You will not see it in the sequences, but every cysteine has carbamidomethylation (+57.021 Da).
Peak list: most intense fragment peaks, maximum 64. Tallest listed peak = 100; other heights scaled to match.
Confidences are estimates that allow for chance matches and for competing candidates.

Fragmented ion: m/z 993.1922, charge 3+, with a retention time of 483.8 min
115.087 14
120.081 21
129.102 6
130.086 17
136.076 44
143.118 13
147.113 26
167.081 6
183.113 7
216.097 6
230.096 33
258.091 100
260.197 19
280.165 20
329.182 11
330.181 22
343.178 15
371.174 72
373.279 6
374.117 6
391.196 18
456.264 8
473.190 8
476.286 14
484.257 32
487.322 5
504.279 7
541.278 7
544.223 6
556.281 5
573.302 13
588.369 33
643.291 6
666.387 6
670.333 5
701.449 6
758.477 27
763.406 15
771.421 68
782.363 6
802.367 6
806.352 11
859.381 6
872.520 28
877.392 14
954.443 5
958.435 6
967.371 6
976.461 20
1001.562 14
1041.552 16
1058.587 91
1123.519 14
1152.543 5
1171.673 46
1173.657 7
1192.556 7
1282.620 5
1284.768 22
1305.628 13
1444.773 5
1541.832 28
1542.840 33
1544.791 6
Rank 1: GLYGIDEEVFLSIPCILGENGITNLIK
How sure: 99%
Next best: none close
Chemical formula: C135H217N31O42S
Theoretical neutral mass: 2976.5518 Da
Precursor mass error: +1.0 ppm
Matched intensity: 79%
Backbone bonds with an ion: 18 of 26
From protein: L-lactate dehydrogenase A-like 6B (LDHAL6B, Q9BYZ2)
Order not shown by the fragments: G1-G4, D6-E8, L11-I13, C15-I16
Ion assignments: 120.081 -> Imm-F, 129.102 -> y1-H2O, 130.086 -> y1-NH3, 136.076 -> Imm-Y, 143.118 -> a2, 147.113 -> y1, 216.097 -> int. TN, 230.096 -> int. PC-CO, 258.091 -> int. PC, 260.197 -> y2, 329.182 -> int. ITN, 371.174 -> int. IPC, 373.279 -> y3, 374.117 -> int. DEE, 391.196 -> b4, 473.190 -> int. DEEV, 476.286 -> a5, 484.257 -> int. IPCI, 487.322 -> y4, 504.279 -> b5, 541.278 -> int. PCILG, 588.369 -> y5, 701.449 -> y6, 758.477 -> y7, 771.421 -> y14++, 859.381 -> b8-H2O, 872.520 -> y8, 877.392 -> b8, 976.461 -> b9, 1001.562 -> y9, 1041.552 -> y10-NH3, 1058.587 -> y10, 1123.519 -> b10, 1171.673 -> y11, 1305.628 -> b12-H2O, 1444.773 -> y13, 1541.832 -> y14, 1542.840 -> y14 isotope

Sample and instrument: The sample analysed here came from Homo sapiens. Experimental condition: material: ejaculated spermatozoa. Peptides were generated by digestion with trypsin. The peptide ions were fragmented by HCD.